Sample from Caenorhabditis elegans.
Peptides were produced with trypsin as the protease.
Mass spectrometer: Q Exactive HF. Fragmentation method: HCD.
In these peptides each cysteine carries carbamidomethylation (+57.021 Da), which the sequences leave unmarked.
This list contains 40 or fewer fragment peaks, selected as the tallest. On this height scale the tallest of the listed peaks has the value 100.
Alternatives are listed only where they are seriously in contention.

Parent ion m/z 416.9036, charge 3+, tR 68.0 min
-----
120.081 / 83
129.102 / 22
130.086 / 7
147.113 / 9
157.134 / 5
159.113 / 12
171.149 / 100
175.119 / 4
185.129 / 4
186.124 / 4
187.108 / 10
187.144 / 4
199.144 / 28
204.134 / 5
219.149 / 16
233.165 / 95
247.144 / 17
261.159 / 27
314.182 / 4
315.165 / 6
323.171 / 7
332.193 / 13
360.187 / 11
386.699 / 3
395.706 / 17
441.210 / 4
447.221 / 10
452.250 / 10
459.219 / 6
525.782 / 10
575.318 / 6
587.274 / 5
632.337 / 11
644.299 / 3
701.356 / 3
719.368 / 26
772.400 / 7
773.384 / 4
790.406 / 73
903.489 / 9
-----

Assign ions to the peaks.
120.081 -> imm. F; 129.102 -> y1-H2O; 130.086 -> y1-NH3; 147.113 -> y1; 157.134 -> IA-CO internal; 171.149 -> a2; 185.129 -> IA internal; 186.124 -> y2-H2O; 187.108 -> y2-NH3; 199.144 -> b2; 204.134 -> y2; 219.149 -> VF-CO internal; 233.165 -> FI-CO internal; 247.144 -> VF internal; 261.159 -> FI internal; 314.182 -> y3-H2O; 315.165 -> y3-NH3; 332.193 -> y3; 360.187 -> y7++; 386.699 -> y8-H2O++; 395.706 -> y8++; 447.221 -> y4; 452.250 -> y9++; 525.782 -> y10++; 575.318 -> y5; 632.337 -> y6; 701.356 -> y7-H2O; 719.368 -> y7; 772.400 -> y8-H2O; 773.384 -> y8-NH3; 790.406 -> y8; 903.489 -> y9

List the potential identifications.
VVFIASGKDQGK
Probability correct: 99%